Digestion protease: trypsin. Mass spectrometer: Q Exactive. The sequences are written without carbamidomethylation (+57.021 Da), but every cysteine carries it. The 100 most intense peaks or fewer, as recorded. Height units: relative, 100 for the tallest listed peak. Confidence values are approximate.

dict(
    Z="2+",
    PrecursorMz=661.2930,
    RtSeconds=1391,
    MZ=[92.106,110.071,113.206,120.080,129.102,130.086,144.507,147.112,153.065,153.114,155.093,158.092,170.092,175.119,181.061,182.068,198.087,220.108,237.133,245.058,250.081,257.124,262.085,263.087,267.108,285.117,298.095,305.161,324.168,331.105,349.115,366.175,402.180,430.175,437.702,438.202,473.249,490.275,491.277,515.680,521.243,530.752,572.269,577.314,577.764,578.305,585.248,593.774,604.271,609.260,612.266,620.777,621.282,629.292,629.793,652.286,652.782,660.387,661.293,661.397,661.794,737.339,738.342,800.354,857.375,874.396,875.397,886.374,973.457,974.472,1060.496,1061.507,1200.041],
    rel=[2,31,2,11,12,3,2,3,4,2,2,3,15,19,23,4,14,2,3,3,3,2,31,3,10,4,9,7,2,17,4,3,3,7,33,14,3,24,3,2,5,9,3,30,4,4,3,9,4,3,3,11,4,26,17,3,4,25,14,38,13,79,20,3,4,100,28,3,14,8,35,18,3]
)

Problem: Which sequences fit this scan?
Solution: NM[+15.9949]SVHCSPAFR, 99%

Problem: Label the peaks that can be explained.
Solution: imm. H = 110.071, imm. F = 120.080, y1-NH3+ = 158.092, y1+ = 175.119, b2-CH4SO+ = 198.087, int VH = 237.133, b2-NH3+ = 245.058, b2+ = 262.085, b2+ isotope = 263.087, b3-CH4SO+ = 285.117, int HC = 298.095, y2-NH3+ = 305.161, int SVH = 324.168, b3-H2O+ = 331.105, b3+ = 349.115, b4-H2O+ = 430.175, y7++ = 437.702, y7++ isotope = 438.202, y4-NH3+ = 473.249, y4+ = 490.275, y4+ isotope = 491.277, b5-CH4SO+ = 521.243, y9++ = 530.752, y10-CH4SO++ = 572.269, y5+ = 577.314, b5+ = 585.248, y10++ = 604.271, p-CH4SO++ = 629.292, p-CH4SO++ isotope = 629.793, p-H2O++ = 652.286, p-NH3++ = 652.782, p++ = 661.293, p++ isotope = 661.794, y6+ = 737.339, y6+ isotope = 738.342, y7-NH3+ = 857.375, y7+ = 874.396, y7+ isotope = 875.397, y8+ = 973.457, y9+ = 1060.496, y9+ isotope = 1061.507